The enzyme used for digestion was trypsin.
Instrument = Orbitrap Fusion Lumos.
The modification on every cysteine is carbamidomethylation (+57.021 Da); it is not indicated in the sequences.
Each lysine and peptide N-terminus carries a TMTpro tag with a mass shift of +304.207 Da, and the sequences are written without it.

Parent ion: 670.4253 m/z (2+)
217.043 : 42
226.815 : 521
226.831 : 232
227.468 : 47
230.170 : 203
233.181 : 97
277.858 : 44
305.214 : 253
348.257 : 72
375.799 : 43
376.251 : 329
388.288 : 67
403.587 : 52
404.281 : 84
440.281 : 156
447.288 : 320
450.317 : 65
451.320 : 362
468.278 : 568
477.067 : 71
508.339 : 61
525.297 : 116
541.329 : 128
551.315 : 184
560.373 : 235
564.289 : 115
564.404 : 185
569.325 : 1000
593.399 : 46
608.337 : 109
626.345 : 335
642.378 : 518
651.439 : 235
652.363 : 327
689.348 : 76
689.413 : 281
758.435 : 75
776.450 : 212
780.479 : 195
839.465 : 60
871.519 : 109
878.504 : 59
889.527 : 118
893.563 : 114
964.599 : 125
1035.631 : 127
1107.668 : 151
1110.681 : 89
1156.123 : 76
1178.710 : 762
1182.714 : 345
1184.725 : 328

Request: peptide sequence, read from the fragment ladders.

Neutral precursor mass: 1338.836 Da, from m/z 670.4253 at charge 2+.

The y series goes from the C-terminus, and its starting value is water plus a proton (19.018):
y1 451.320: +432.302 = K(+304.21)
y2 564.404: +113.084 = L/I
y3 651.439: +87.035 = S
y4 780.479: +129.040 = E
y5 893.563: +113.084 = L/I
y6 964.599: +71.036 = A
Last y -> MH+ (whole peptide): 375.24 = A with the terminal +304.21

b fragments, read from the N-terminus, starting with one proton (1.007):
b1 376.251: +375.244 = A with the terminal +304.21
b2 447.288: +71.037 = A
b3 560.373: +113.085 = L/I
b4 689.413: +129.040 = E
b5 776.450: +87.037 = S
b6 889.527: +113.077 = L/I
Last b ion to MH+ minus water: 432.31 = K(+304.21)

Calculated mass 1338.837 Da; matched peptide AALESLK. The mass differences alone cannot distinguish L from I.

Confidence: high
Labelled peaks: tag ion = 305.214 | a1 = 348.257 | b1 = 376.251 | b2 = 447.288 | y1 = 451.320 | b3 = 560.373 | y2 = 564.404 | y3 = 651.439 | b4 = 689.413 | b5-H2O = 758.435 | b5 = 776.450 | y4 = 780.479 | b6-H2O = 871.519 | b6 = 889.527 | y5 = 893.563 | y6 = 964.599